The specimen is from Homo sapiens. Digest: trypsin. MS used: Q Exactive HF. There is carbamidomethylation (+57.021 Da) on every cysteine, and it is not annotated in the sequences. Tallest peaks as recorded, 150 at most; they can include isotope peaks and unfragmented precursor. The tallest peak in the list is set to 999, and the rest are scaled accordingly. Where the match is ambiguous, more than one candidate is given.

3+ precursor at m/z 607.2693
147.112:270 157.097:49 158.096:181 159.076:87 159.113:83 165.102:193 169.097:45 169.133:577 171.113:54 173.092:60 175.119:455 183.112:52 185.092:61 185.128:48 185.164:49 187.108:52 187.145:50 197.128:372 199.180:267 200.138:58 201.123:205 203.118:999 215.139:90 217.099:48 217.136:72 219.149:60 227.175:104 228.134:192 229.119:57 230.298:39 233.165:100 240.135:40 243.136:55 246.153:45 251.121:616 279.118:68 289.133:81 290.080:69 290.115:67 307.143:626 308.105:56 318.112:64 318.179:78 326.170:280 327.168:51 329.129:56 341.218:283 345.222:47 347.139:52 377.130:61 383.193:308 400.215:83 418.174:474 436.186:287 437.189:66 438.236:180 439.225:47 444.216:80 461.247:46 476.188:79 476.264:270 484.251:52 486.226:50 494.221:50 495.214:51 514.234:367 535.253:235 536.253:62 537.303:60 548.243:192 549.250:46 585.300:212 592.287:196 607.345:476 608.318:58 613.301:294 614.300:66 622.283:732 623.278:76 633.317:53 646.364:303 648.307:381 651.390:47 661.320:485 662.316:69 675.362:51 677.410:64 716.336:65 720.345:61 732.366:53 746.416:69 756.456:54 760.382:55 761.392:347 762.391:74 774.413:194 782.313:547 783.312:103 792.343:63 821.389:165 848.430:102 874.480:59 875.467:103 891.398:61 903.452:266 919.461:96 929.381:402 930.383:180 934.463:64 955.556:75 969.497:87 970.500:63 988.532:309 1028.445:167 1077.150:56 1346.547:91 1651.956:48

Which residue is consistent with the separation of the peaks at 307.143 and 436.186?
The gap comes to 129.043. The residue that fits is glutamate (E), residue mass 129.043.

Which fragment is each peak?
[(147.112, "y1"), (251.121, "a2"), (279.118, "b2"), (289.133, "y2-H2O"), (290.115, "y2-NH3"), (307.143, "y2"), (318.112, "int(EGM)"), (326.170, "int(PVE)"), (329.129, "int(CSV-H2O)"), (347.139, "int(CSV)"), (383.193, "int(PVEG)"), (418.174, "y3-H2O"), (436.186, "y3"), (437.189, "y3 isotope"), (514.234, "int(PVEGM)"), (535.253, "y4"), (536.253, "y4 isotope"), (613.301, "int(PVEGMV)"), (614.300, "int(PVEGMV) isotope"), (622.283, "y5"), (782.313, "y6"), (783.312, "y6 isotope"), (792.343, "b7"), (891.398, "b8"), (929.381, "y7"), (930.383, "y7 isotope"), (1028.445, "y8")]

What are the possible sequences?
FMPVEGMVFCSVECK (prob. 0.99)

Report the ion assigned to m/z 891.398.
m/z 891.398 represents b8, namely the first 8 residues (FMPVEGMV), charge 1+.

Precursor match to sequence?
The error is +2.6 ppm relative to the theoretical m/z of 607.2677.

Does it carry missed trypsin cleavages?
Missed cleavages: none.

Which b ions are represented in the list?
b2, b7 and b8.